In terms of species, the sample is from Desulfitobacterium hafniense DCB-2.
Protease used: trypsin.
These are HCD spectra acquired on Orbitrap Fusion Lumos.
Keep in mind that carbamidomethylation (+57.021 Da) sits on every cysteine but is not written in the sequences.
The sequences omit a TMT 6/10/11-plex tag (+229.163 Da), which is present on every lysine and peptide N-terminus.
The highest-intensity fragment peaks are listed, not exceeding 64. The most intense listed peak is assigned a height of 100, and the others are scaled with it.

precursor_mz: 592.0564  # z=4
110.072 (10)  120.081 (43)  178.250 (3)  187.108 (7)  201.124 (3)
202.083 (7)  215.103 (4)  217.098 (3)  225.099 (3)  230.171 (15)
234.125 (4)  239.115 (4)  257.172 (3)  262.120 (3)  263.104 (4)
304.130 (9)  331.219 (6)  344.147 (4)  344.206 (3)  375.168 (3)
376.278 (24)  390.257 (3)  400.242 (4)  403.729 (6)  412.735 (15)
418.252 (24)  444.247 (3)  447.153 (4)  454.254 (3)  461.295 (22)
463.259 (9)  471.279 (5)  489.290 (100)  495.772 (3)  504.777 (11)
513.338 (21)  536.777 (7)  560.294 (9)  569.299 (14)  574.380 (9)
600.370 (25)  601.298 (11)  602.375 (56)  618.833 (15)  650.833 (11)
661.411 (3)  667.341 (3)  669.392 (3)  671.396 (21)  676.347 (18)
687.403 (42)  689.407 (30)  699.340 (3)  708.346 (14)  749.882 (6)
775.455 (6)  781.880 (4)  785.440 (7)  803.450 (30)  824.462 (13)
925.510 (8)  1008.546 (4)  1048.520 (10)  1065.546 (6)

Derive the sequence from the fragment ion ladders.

From precursor m/z 592.0564 and charge 4+, the neutral mass comes to 2364.196 Da.

y series, read from the C-terminus, beginning at water plus a proton (19.018):
y1 376.278: +357.260 = K(+229.16)
y2 513.338: +137.060 = H
y3 600.370: +87.032 = S
y4 687.403: +87.033 = S
y5 824.462: +137.059 = H
y6 925.510: +101.048 = T
End of the y ladder to MH+: 1439.69 = unidentified residues

For the b series, read from the N-terminus and start from a proton (1.007):
b1 331.219: +330.212 = T with the terminal +229.16
b2 418.252: +87.033 = S
b3 489.290: +71.038 = A
b4 602.375: +113.085 = L/I
b5 689.407: +87.032 = S
b6 803.450: +114.043 = N
b8 1065.546: +262.096 = a mass that would fit D + F, or M + M

Given the precursor mass, the b ion at 1065.546 and the y ion at 925.510 break bonds that are 375.16 apart: unidentified residues

Sequence with mass gaps: TSALSN[262.096 Da][375.16 Da]THSSHK. Leu and Ile weigh the same, so both are written L.

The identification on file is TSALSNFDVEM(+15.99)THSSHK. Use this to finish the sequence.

262.096: FD, 262.095 by calculation
375.16: VEM(+15.99), 375.146 by calculation
The whole peptide comes to 2364.179 Da, against 2364.196 measured.

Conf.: 99%
Identified fragments:
110.072	immonium H
120.081	immonium F
187.108	internal DV-CO
201.124	internal LS
202.083	internal SN
215.103	internal DV
225.099	internal HS
230.171	cleaved tag
234.125	internal NF-CO
239.115	internal TH
257.172	y2^2+
262.120	internal NF
263.104	internal FD
331.219	b1
344.147	internal DVE
344.206	y4^2+
376.278	y1
390.257	a2
400.242	b2-H2O
403.729	y5-H2O^2+
412.735	y5^2+
418.252	b2
454.254	y6-H2O^2+
461.295	a3
463.259	y6^2+
471.279	b3-H2O
489.290	b3
504.777	y7-CH4SO^2+
513.338	y2
536.777	y7^2+
569.299	y8-CH4SO^2+
574.380	a4
600.370	y3
601.298	y8^2+
602.375	b4
618.833	y9-CH4SO^2+
650.833	y9^2+
661.411	a5
669.392	y4-H2O
671.396	b5-H2O
676.347	y10-CH4SO^2+
687.403	y4
689.407	b5
699.340	y10-H2O^2+
708.346	y10^2+
749.882	y11-CH4SO^2+
775.455	a6
781.880	y11^2+
785.440	b6-H2O
803.450	b6
824.462	y5
925.510	y6
1008.546	y7-CH4SO
1048.520	b8-NH3
1065.546	b8